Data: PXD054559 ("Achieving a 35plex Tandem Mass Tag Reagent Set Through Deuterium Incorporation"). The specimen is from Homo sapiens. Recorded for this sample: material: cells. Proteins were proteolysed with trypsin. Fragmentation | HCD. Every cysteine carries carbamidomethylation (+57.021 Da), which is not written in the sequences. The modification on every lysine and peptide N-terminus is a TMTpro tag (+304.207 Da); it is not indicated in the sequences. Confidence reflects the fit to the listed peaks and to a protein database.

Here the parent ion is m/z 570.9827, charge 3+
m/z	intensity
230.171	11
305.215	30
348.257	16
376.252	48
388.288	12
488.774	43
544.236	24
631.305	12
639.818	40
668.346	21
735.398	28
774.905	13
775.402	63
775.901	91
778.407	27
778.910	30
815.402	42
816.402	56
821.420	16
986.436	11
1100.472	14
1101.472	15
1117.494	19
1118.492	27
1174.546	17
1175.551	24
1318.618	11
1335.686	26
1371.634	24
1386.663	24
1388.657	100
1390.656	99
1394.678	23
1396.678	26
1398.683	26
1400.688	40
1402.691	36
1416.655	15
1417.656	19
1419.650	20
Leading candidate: none found